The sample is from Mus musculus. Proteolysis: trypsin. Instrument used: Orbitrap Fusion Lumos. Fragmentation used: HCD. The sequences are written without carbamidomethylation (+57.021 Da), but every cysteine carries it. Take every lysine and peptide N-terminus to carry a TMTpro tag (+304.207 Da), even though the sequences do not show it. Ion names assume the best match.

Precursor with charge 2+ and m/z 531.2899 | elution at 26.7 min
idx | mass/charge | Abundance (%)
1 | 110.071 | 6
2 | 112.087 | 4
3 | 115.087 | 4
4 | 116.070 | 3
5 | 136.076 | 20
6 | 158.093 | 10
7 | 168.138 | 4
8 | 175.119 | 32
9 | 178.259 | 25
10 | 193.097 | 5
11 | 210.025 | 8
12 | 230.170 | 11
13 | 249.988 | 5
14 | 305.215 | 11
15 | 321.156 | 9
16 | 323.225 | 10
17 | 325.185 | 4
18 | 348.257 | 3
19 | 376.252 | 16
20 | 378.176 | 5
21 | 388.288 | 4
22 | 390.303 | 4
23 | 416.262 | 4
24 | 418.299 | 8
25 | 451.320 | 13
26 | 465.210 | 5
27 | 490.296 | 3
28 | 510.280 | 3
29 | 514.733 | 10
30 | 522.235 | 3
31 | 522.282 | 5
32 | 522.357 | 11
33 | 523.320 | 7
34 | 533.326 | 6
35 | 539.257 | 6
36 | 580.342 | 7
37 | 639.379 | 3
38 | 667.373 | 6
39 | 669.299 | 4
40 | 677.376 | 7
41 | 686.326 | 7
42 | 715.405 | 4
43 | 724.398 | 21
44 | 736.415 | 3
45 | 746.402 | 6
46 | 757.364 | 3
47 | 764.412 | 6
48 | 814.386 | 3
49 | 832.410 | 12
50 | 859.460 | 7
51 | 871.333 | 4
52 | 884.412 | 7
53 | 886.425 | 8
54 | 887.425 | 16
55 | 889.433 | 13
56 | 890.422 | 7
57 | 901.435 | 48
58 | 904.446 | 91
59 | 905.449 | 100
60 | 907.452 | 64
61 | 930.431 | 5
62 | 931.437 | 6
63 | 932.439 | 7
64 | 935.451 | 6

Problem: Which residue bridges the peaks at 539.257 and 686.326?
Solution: Difference 147.069, in line with phenylalanine (F) (residue mass 147.068).

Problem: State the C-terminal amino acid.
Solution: R, that is, arginine.

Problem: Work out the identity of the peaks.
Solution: 112.09 [immonium R-NH3]; 136.08 [immonium Y]; 158.09 [y1-NH3+]; 175.12 [y1+]; 305.22 [tag ion]; 321.16 [y2-NH3+]; 348.26 [a1+]; 376.25 [b1+]; 378.18 [y3-NH3+]; 465.21 [y4-NH3+]; 522.24 [y5-NH3+]; 522.28 [p-H2O++]; 523.32 [b2+]; 539.26 [y5+]; 580.34 [b3+]; 639.38 [a4+]; 667.37 [b4+]; 669.30 [y6-NH3+]; 686.33 [y6+]; 724.40 [b5+]

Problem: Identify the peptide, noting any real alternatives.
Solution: AFGSGYR
Probability correct: 99%

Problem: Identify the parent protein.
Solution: Eukaryotic translation initiation factor 4B (Eif4b, Q8BGD9), residues 280 to 286.

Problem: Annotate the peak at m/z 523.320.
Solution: Assignment for m/z 523.320: b2+, i.e. the first 2 residues (AF), charge 1+.